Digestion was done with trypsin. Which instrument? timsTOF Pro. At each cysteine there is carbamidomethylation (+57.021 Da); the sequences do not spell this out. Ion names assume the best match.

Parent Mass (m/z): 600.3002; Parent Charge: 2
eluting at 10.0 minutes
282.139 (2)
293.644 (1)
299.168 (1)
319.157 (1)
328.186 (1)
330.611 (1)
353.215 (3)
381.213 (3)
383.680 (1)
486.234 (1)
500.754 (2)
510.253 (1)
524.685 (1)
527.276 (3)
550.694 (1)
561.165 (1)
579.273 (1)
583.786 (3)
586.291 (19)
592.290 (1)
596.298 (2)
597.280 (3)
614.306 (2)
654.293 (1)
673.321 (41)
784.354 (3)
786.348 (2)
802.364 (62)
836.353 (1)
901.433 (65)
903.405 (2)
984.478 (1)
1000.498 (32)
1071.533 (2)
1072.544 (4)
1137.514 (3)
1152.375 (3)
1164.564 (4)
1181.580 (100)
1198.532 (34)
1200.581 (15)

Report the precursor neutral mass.
The calculation (m/z − 1.00728) × 2 returns 1198.586 Da.

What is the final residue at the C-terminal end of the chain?
R, arginine.

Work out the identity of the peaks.
901.433,y8
802.364,y7
673.321,y6
1000.498,y9
586.291,y5
784.354,y7-H2O
597.280,b6-NH3
381.213,b4-NH3
527.276,b5
500.754,y9²⁺
1071.533,y10
282.139,b3-NH3
614.306,b6
596.298,b6-H2O
510.253,b5-NH3
299.168,b3
293.644,y5²⁺
328.186,int(VVE)

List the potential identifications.
1. QAVVESPQGER: near certain

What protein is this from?
Plasma membrane ATPase (PDIGIT_LOCUS4206, A0A9W4U9A9), residues 468 to 478.

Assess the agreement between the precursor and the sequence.
The theoretical m/z is 600.3044, which gives an error of -7.0 ppm.

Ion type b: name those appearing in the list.
b3, b5 and b6.

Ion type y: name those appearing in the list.
y5, y6, y7, y8, y9 and y10.